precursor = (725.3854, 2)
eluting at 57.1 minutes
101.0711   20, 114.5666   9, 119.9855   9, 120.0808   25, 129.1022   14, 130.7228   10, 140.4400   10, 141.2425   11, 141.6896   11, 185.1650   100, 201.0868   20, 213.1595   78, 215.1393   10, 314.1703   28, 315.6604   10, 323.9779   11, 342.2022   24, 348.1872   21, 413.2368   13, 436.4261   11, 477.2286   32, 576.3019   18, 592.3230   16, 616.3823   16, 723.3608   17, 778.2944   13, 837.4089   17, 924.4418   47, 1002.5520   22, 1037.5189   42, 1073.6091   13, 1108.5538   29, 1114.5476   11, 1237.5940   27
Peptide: VLEALSNFVESGGK
Confidence: very high
Close rivals: none
Monoisotopic mass: 1448.7511 Da; Error: +3.5 ppm; Cleavages seen: 9 of 13; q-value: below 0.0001; Observed mass: 1448.756 Da
Labelled peaks: 185.17 a2, 213.16 b2, 924.44 y9, 1037.52 y10, 477.23 y5, 1108.55 y11, 314.17 int(LEA), 1237.59 y12, 120.08 Imm-F, 342.20 b3, 348.19 y4, 201.09 int(EA), 576.30 y6, 723.36 y7, 837.41 y8, 129.10 y1-H2O, 413.24 b4

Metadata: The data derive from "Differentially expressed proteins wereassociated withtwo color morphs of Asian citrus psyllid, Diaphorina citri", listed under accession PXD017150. organism=Diaphorina citri. The digestion used trypsin. Acquisition was done on Q Exactive.